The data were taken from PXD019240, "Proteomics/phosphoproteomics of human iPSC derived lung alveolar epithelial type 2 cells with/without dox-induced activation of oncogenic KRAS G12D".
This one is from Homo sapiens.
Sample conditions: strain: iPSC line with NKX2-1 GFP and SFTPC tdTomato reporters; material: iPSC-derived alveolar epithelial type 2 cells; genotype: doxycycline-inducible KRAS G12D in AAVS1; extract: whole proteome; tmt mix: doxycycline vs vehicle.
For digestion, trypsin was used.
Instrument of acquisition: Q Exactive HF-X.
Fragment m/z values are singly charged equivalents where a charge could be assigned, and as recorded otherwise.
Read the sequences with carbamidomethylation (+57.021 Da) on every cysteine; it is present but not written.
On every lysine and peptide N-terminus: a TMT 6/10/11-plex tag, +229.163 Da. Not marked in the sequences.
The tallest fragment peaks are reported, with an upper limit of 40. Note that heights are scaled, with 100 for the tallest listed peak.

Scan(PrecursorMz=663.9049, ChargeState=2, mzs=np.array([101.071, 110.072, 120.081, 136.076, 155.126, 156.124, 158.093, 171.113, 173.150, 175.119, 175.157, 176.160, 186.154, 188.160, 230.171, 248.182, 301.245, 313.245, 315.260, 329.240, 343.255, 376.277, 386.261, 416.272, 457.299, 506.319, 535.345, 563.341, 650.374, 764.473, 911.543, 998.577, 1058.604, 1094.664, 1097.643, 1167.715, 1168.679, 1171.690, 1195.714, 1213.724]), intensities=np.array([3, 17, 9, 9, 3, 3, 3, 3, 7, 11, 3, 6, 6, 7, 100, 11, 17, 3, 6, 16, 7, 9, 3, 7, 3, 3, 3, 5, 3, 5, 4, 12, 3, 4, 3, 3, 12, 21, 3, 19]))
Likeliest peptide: VSFSKSTI (99%)
Intensity explained: 51% | Cleavages seen: 6 of 7 | Precursor neutral mass: 1325.795 Da
Peak annotations: y5 764.473, y6 911.543, y7 998.577, b1 329.240, b2 416.272, b3 563.341, b4 650.374, b6 1094.664, b7 1195.714, a1 301.245, a3 535.345, a7 1167.715, immonium F 120.081, intact tag 230.171